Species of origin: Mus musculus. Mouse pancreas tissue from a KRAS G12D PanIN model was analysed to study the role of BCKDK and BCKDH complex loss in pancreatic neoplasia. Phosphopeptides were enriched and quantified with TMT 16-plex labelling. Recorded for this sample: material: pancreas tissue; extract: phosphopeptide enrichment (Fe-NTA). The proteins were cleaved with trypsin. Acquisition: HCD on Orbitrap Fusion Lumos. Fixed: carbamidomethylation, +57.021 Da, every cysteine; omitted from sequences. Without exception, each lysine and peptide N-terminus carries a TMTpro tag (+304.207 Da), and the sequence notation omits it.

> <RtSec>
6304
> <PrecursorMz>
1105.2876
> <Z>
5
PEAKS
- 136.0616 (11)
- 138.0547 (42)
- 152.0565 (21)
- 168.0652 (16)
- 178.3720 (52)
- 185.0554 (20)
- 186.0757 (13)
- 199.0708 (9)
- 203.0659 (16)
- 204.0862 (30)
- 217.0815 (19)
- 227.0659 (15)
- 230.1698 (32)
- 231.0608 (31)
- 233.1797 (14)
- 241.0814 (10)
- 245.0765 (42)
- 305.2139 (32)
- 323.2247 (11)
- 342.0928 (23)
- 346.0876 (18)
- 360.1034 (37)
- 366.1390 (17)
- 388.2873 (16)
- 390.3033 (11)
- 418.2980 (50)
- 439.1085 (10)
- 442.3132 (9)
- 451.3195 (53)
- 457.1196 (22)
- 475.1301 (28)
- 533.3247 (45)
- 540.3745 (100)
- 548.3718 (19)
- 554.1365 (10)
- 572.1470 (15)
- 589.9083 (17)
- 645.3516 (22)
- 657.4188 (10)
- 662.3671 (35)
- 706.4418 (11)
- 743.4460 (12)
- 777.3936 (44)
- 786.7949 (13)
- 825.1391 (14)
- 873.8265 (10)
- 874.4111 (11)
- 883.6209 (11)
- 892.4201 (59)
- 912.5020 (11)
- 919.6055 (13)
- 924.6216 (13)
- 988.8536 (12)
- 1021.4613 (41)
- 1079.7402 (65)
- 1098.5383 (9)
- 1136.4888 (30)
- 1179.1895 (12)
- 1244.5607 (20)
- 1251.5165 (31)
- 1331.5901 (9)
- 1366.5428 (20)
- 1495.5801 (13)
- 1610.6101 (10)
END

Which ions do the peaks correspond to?
451.32 → y1+
883.62 → y2+
442.31 → y2++
1079.74 → y4+
540.37 → y4++
589.91 → y5++
657.42 → y9+++
743.45 → y11+++
1179.19 → y12++
873.83 → y14+++
988.85 → y17+++
418.30 → b1+
533.32 → b2+
662.37 → b3+
777.39 → b4+
892.42 → b5+
1021.46 → b6+
1136.49 → b7+
1251.52 → b8+
1366.54 → b9+
1495.58 → b10+
1610.61 → b11+
874.41 → b5-H2O+
390.30 → a1+
203.07 → int DD-CO
217.08 → int DE-CO
227.07 → int DE-H2O
231.06 → int DD
245.08 → int DE
342.09 → int DED-H2O
346.09 → int DDD
360.10 → int DED
475.13 → int DEDD
305.21 → tag ion

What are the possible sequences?
1. LDEDDEDDDEDDEDDEDDDDDDFDEEETEEKVPVKK (99%)

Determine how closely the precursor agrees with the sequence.
The calculated m/z is 1105.2868, so the error is +0.7 ppm.

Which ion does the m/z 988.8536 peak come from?
The ion at m/z 988.8536 is y17+++, corresponding to the last 17 residues (DDDFDEEETEEKVPVKK), charge 3+.